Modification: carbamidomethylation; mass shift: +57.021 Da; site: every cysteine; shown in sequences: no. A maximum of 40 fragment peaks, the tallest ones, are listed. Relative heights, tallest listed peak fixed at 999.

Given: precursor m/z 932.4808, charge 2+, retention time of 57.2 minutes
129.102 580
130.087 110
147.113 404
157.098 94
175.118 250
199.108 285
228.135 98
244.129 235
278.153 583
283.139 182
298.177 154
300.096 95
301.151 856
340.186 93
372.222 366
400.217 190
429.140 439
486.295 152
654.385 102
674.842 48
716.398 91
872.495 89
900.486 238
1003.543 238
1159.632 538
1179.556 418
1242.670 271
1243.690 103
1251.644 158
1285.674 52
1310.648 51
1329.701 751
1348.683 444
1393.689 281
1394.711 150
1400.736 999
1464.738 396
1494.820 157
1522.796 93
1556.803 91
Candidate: SGVGVASM(ox)GVMRPELVMK (almost certain, 99%)
Molecular formula: C78H138N22O24S3; Calculated monoisotopic mass: 1862.9416 Da; Precursor mass error: +2.9 ppm; Intensity explained: 69%; Residues the ladder does not order: S1-V3, S7-M8, G9-V10, P13-V16
Peak annotations: 129.10: y1-18, 130.09: y1-17, 147.11: y1, 228.14: GVA internal, 244.13: b3, 278.15: y2, 283.14: b4-18, 301.15: b4, 340.19: PEL internal, 372.22: a5, 400.22: b5, 716.40: y6, 872.50: y7, 1003.54: y8, 1159.63: y10, 1242.67: y11-64, 1310.65: b14-64, 1329.70: y12-64, 1393.69: y12, 1400.74: y13-64, 1464.74: y13, 1522.80: b16-64

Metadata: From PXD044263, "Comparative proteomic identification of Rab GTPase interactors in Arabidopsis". The sample was prepared from Arabidopsis thaliana. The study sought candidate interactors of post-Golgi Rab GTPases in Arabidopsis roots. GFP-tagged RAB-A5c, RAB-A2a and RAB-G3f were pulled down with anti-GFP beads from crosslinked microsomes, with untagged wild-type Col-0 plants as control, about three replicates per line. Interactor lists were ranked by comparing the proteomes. Conditions of this sample: strain: Col-0; material: roots; treatment: naphthyl acetic acid; dose: 5 µM; time: 3 days after treatment (17 days growth); medium: 0.3x Murashige and Skoog, 1% sucrose, liquid; extract: anti-GFP co-immunoprecipitation of crosslinked microsomes. The sample was digested using trypsin. Mass spectrometer: Q Exactive.